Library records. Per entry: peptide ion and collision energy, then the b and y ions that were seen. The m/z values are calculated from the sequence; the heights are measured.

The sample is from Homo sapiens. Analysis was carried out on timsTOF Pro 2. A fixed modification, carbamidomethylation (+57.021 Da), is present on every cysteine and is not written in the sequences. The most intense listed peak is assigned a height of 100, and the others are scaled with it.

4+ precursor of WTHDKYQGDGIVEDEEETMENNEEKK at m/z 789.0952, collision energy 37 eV
288.134 | 39 = b2
425.193 | 54 = b3
508.733 | 76 = b8²⁺
511.235 | 68 = y8²⁺
533.293 | 34 = y4
594.757 | 100 = b10²⁺
626.280 | 82 = y10²⁺
651.299 | 71 = b11²⁺
690.801 | 65 = y11²⁺
700.833 | 61 = b12²⁺
761.379 | 75 = y6
822.868 | 32 = b14²⁺
831.378 | 24 = b6
877.357 | 61 = y14²⁺
890.421 | 30 = y7
926.891 | 52 = y15²⁺
951.911 | 59 = b16²⁺
959.437 | 38 = b7
1016.432 | 41 = b17²⁺
1021.462 | 44 = y8
1097.968 | 36 = y19²⁺
1122.510 | 32 = y9
1509.637 | 27 = y12

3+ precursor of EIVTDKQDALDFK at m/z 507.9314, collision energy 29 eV
243.134 | 36 = b2
294.181 | 62 = y2
409.208 | 62 = y3
482.759 | 47 = y8²⁺
522.292 | 47 = y4
540.272 | 50 = y9²⁺
558.277 | 45 = b5
590.796 | 100 = y10²⁺
593.329 | 67 = y5
640.330 | 78 = y11²⁺
708.356 | 18 = y6
836.415 | 27 = y7
964.510 | 38 = y8
1079.537 | 23 = y9
1180.584 | 12 = y10

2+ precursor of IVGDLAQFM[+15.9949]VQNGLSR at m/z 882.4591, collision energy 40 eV
213.160 | 14 = b2
262.151 | 29 = y2
270.181 | 14 = b3
375.235 | 33 = y3
385.208 | 82 = b4
432.257 | 52 = y4
498.292 | 90 = b5
546.299 | 80 = y5
569.329 | 75 = b6
674.358 | 100 = y6
697.388 | 75 = b7
773.426 | 54 = y7
844.456 | 41 = b8
920.462 | 75 = y8
991.492 | 34 = b9
1067.530 | 81 = y9
1090.560 | 20 = b10
1195.589 | 67 = y10
1218.619 | 9 = b11
1266.626 | 44 = y11
1332.662 | 9 = b12
1379.710 | 8 = y12
1389.683 | 2 = b13
1494.737 | 5 = y13
1502.767 | 8 = b14
1551.758 | 8 = y14
1650.827 | 5 = y15

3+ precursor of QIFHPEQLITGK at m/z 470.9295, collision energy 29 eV
204.134 | 16 = y2
242.150 | 12 = b2
305.182 | 70 = y3
312.169 | 12 = b5²⁺
376.690 | 19 = b6²⁺
389.218 | 8 = b3
418.266 | 100 = y4
440.719 | 21 = b7²⁺
443.256 | 37 = y8²⁺
511.785 | 14 = y9²⁺
526.277 | 22 = b4
531.350 | 44 = y5
585.319 | 19 = y10²⁺
623.330 | 16 = b5
641.861 | 16 = y11²⁺
659.409 | 17 = y6
752.373 | 37 = b6
788.451 | 26 = y7
880.431 | 5 = b7
885.504 | 47 = y8
993.515 | 12 = b8
1022.563 | 8 = y9

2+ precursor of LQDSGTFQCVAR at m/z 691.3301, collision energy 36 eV
242.150 | 79 = b2
345.224 | 68 = y3
357.177 | 20 = b3
444.209 | 100 = b4
501.230 | 70 = b5
505.255 | 82 = y4
633.314 | 68 = y5
749.346 | 38 = b7
780.382 | 54 = y6
881.430 | 50 = y7
938.451 | 54 = y8
1025.483 | 45 = y9
1140.510 | 93 = y10

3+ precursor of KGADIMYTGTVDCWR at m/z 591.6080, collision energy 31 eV
361.198 | 28 = y2
368.166 | 38 = y5²⁺
372.188 | 35 = b4
418.690 | 48 = y6²⁺
440.715 | 39 = b8²⁺
485.272 | 57 = b5
497.724 | 25 = y8²⁺
519.750 | 50 = b10²⁺
521.229 | 48 = y3
579.256 | 52 = y9²⁺
616.312 | 89 = b6
636.256 | 100 = y4
735.324 | 57 = y5
779.376 | 48 = b7
836.372 | 63 = y6
880.423 | 34 = b8
893.393 | 51 = y7
937.445 | 36 = b9
994.441 | 25 = y8
1038.492 | 22 = b10
1137.561 | 18 = b11
1157.504 | 13 = y9

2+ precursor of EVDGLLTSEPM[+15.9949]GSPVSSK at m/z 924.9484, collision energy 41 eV
321.177 | 93 = y3
401.167 | 74 = b4
514.251 | 100 = b5
517.298 | 74 = y5
627.335 | 87 = b6
661.352 | 72 = y7
728.383 | 56 = b7
808.387 | 56 = y8
815.415 | 44 = b8
905.440 | 84 = y9
944.457 | 42 = b9
1121.514 | 84 = y11
1222.562 | 38 = y12
1335.646 | 31 = y13
1528.720 | 53 = b15

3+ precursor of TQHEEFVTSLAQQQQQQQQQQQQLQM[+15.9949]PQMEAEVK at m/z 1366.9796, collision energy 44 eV
446.261 | 40 = y4
575.304 | 79 = y5
706.344 | 76 = y6
772.326 | 35 = b6
931.455 | 22 = y8
1078.491 | 100 = y9
1108.525 | 63 = y18²⁺
1198.565 | 49 = b20²⁺
1206.549 | 50 = y10

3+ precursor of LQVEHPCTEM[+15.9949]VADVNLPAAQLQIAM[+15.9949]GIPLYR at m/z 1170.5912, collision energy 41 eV
338.182 | 58 = y2
548.319 | 100 = y4
718.425 | 28 = y6
829.458 | 40 = y15²⁺
865.460 | 36 = y7
926.932 | 42 = b16²⁺
936.497 | 43 = y8
943.022 | 25 = y17²⁺
1049.581 | 23 = y9
1231.096 | 30 = b22²⁺
1481.727 | 24 = b27²⁺

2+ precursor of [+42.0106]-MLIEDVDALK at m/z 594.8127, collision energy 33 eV
287.142 | 82 = b2
331.234 | 60 = y3
400.226 | 76 = b3
446.261 | 100 = y4
529.269 | 57 = b4
644.296 | 75 = b5
660.356 | 23 = y6
789.399 | 57 = y7
902.483 | 63 = y8
1015.567 | 62 = y9

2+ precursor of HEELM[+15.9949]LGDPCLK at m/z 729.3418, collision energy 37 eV
267.109 | 16 = b2
396.151 | 16 = b3
420.228 | 21 = y3
509.235 | 21 = b4
517.280 | 100 = y4
632.307 | 25 = y5
656.271 | 19 = b5
689.329 | 21 = y6
769.355 | 19 = b6
802.413 | 15 = y7
826.376 | 19 = b7
941.403 | 29 = b8
949.448 | 17 = y8
1191.575 | 16 = y10
1198.487 | 12 = b10

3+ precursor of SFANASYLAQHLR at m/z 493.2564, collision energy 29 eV
425.262 | 33 = y3
450.756 | 41 = y7²⁺
494.272 | 100 = y8²⁺
529.791 | 48 = y9²⁺
553.320 | 45 = y4
586.812 | 46 = y10²⁺
622.331 | 33 = y11²⁺
624.358 | 42 = y5
737.442 | 49 = y6
900.505 | 41 = y7
987.537 | 21 = y8